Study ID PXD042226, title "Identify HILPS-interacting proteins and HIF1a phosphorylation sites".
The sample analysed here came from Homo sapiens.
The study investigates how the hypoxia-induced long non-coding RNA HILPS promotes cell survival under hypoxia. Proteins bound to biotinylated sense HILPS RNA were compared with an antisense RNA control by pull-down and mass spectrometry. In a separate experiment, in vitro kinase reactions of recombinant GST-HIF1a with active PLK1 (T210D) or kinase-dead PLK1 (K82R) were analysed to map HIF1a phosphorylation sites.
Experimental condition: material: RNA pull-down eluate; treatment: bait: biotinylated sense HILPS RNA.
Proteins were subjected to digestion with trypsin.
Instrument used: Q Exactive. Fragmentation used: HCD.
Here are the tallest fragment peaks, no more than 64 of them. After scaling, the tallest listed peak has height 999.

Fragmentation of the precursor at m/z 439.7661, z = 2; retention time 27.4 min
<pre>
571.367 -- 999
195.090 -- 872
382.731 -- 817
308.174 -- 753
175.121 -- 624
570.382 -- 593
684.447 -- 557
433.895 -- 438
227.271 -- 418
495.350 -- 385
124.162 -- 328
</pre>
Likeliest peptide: HGIPKAAGK
How sure: 90%
Formula: C39H67N13O10; Calculated monoisotopic mass: 877.5134 Da; Intensity explained: 47%; Backbone bonds with an ion: 2 of 8; Protein match: Tigger transposable element-derived protein 2 (TIGD2, Q4W5G0); Organism: Homo sapiens; Precursor neutral mass: 877.518 Da; Stretches of unproven order: H1-G2, P4-K9
Matched peaks: 571.367 y6, 195.090 b2, 308.174 b3, 684.447 y7